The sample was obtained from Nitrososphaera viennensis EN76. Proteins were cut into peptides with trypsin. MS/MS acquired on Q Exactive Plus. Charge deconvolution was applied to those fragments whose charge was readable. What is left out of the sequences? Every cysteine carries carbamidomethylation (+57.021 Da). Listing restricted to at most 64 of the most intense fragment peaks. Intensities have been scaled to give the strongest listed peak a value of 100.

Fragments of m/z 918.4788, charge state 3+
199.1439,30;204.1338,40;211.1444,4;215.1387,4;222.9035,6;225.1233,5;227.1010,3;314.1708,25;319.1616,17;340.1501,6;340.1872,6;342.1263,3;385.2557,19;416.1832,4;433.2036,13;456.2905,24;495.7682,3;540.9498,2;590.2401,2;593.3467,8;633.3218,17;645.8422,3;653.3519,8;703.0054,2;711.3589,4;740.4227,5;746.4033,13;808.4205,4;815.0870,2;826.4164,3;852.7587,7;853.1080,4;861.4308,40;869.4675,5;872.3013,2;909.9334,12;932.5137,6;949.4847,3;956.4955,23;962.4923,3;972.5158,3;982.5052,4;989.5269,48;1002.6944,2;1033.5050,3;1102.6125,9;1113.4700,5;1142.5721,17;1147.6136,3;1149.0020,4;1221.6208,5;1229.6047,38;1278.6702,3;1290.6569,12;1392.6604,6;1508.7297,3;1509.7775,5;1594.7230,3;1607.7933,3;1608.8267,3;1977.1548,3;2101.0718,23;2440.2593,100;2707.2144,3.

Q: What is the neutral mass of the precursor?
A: Evaluating 3 × (m/z − 1.00728) gives 2752.415 Da.

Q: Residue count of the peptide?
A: Peptide length = 25 residues.

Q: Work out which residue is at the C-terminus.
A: The residue is lysine (K).

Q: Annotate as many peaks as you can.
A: 2440.2593 y22, 989.5269 y9, 861.4308 y8, 204.1338 y2, 199.1439 b2, 314.1708 b3, 2101.0718 y19, 633.3218 y6, 319.1616 y3, 433.2036 y4, 746.4033 y7, 1290.6569 y12, 1102.6125 y10, 653.3519 b6, 340.1872 internal PEL, 982.5052 y18 2+, 416.1832 y4-NH3, 711.3589 y13 2+, 1508.7297 y14, 826.4164 b15 2+, 227.1010 internal PE, 645.8422 y12 2+, 342.1263 internal DPE, 1607.7933 y15

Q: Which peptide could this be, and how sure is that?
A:
1. VVDPELHKDIVSMGMIKDLSINDGK (very high, 99%)